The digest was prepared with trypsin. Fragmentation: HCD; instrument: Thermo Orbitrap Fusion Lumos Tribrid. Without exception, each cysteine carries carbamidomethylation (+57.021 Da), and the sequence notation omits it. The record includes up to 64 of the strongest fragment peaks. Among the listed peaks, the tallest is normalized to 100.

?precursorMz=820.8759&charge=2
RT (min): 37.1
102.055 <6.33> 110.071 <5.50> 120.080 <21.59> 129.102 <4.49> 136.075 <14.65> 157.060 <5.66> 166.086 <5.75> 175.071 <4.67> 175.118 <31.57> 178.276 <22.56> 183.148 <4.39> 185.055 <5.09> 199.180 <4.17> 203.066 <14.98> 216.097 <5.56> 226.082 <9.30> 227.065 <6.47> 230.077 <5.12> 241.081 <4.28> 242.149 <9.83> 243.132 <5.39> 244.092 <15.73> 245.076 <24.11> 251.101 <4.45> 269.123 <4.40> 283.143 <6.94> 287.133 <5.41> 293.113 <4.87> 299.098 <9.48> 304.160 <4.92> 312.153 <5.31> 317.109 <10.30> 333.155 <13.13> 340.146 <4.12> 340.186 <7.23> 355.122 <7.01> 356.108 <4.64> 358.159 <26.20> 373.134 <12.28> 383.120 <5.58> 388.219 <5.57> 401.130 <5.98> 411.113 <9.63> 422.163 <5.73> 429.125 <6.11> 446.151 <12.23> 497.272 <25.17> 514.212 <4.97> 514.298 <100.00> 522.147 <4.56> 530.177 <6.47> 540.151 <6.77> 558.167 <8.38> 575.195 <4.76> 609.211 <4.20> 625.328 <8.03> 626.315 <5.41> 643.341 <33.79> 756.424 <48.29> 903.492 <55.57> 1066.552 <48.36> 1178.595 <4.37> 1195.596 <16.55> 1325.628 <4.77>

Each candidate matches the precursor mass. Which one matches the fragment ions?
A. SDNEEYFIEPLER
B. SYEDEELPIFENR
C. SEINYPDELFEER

SDNEEYFIEPLER, listed as A.

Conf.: high
Annotation:
514.298 y4
903.492 y7
1066.552 y8
756.424 y6
643.341 y5
175.118 y1
497.272 y4-NH3
120.080 immonium F
1195.596 y9
244.092 int. NE
203.066 b2
136.075 immonium Y
373.134 int. NEE
446.151 b4
317.109 b3
299.098 b3-H2O
226.082 int. NE-H2O
558.167 b5-NH3
625.328 y5-H2O
340.186 int. IEP
355.122 int. NEE-H2O
102.055 immonium E
429.125 b4-NH3
216.097 int. NE-CO
626.315 y5-NH3
287.133 y2-NH3
243.132 int. IE
230.077 int. DN
185.055 b2-H2O
304.160 y2
293.113 int. EY
575.195 b5
175.071 a2